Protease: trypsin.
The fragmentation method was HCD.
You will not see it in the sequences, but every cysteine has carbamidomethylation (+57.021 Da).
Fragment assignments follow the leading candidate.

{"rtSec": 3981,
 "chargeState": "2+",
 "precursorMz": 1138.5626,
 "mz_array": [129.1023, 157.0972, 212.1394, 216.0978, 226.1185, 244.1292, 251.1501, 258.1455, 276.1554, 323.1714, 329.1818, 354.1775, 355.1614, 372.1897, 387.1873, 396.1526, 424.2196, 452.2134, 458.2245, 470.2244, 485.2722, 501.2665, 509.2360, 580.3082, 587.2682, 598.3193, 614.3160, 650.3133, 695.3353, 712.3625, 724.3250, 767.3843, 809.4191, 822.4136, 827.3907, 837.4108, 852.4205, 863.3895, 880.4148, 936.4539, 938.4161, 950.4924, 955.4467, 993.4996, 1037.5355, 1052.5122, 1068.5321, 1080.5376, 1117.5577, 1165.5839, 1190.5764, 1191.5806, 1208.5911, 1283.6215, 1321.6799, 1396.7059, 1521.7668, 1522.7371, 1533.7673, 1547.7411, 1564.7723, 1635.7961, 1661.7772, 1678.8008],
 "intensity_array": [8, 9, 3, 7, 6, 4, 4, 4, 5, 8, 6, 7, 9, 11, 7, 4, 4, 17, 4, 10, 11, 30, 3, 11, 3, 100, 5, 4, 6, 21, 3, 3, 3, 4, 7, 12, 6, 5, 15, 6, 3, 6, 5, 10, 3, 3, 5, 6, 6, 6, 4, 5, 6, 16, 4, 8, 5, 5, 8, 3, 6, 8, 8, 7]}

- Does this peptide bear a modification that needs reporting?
  Yes. To be listed: carbamylation on the N-terminus.

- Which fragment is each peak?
  276.1554	y2 +EK
501.2665	y4 +PQ
598.3193	y5 +P
712.3625	y6 +N
827.3907	y7 +D
955.4467	y8 +Q
1068.5321	y9 +L
1283.6215	y11 +SQ
1396.7059	y12 +L
1533.7673	y13 +H
767.3843	y13²⁺
157.0972	b1 +(+43.01)-L
244.1292	b2 +S
372.1897	b3 +Q
485.2722	b4 +L
614.3160	b5 +E
880.4148	b7 +EH
993.4996	b8 +L
1080.5376	b9 +S
1208.5911	b10 +Q
1321.6799	b11 +L
1564.7723	b13 +QD
1678.8008	b14 +N
258.1455	y2-H2O
387.1873	y3-NH3
580.3082	y5-H2O
695.3353	y6-NH3
938.4161	y8-NH3
226.1185	b2-H2O
354.1775	b3-H2O
355.1614	b3-NH3
863.3895	b7-NH3
1190.5764	b10-H2O
1547.7411	b13-NH3
1661.7772	b14-NH3
129.1023	a1
852.4205	a7
216.0978	internal-SQ
251.1501	internal-HL
323.1714	internal-PPQ
329.1818	internal-SQL
396.1526	internal-EEH
452.2134	internal-PPQE
458.2245	internal-SQLE
509.2360	internal-LEEH
1191.5806	b10-H2O 13C

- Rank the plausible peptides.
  {"(+43.01)-LSQLEEHLSQLQDNPPQEK": "99%"}

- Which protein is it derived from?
  Nuclear mitotic apparatus protein 1 (NUMA1, Q14980), residues 387 to 405.

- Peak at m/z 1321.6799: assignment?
  That's b11 at m/z 1321.6799, in other words the first 11 residues (LSQLEEHLSQL), charge 1+.